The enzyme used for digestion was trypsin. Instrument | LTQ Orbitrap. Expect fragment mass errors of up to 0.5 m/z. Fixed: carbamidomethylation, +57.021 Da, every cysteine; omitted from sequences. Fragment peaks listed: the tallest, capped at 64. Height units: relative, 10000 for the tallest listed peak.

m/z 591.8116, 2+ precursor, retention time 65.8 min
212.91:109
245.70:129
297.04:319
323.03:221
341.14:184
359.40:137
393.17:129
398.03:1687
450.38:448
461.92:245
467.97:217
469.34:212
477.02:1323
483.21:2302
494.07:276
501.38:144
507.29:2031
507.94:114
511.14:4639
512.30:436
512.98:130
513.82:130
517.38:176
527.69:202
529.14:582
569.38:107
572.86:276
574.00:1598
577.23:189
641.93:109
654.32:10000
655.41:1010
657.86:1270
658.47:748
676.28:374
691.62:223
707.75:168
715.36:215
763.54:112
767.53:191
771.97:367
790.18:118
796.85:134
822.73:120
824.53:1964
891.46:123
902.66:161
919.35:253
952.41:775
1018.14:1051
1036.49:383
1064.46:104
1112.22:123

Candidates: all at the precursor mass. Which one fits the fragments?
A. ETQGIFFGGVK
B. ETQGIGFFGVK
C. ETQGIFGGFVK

Candidate C, ETQGIFGGFVK.

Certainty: 99%
Peak identities:
b4-H2O: 398.03
y4: 450.38
y9^2: 477.02
y5: 507.29
b5-H2O: 511.14
b5: 529.14
y6: 654.32
y6 13C: 655.41
b6-H2O: 658.47
b6: 676.28
b7-H2O: 715.36
y8: 824.53
b9-H2O: 919.35
y9: 952.41